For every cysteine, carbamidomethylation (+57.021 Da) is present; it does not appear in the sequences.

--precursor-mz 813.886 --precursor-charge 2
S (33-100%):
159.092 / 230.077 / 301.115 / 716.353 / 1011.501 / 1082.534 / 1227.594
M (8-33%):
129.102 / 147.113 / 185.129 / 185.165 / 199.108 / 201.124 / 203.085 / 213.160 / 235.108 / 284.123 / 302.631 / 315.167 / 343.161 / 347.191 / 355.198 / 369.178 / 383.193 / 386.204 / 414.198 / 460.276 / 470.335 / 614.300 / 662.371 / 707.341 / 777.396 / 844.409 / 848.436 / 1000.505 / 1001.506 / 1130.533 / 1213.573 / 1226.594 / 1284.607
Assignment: GGDIAMAYADTTLAEK, 99%
PTMs: none; Calculated mass: 1625.7607 Da; Bonds covered: 11 of 15; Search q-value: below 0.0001; Source protein: UDP-glucose 4-epimerase (EmuJ_000984800, A0A068YIL7); Position in protein: 300-315; Species: Echinococcus multilocularis; Precursor neutral mass: 1625.757 Da; Residues the ladder does not order: G1-D3, A14-E15
Peak labels: {"230.077": "b3", "1011.501": "y9", "1082.534": "y10", "315.167": "a4", "848.436": "y8", "1213.573": "y11", "386.204": "a5", "414.198": "b5", "1284.607": "y12", "347.191": "y3", "777.396": "y7", "662.371": "y6", "147.113": "y1", "129.102": "y1-H2O", "460.276": "y4", "343.161": "b4"}

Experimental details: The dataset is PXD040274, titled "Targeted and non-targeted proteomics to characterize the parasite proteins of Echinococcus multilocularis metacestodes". This sample is of Echinococcus multilocularis origin. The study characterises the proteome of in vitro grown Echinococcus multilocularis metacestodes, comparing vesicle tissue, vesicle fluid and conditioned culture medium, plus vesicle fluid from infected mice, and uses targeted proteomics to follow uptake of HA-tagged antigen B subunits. Sample conditions: material: metacestode vesicle tissue; method: nanoLC C18, Q Exactive, data-dependent label-free. Proteins were cut into peptides with trypsin. Method used for fragmentation: HCD.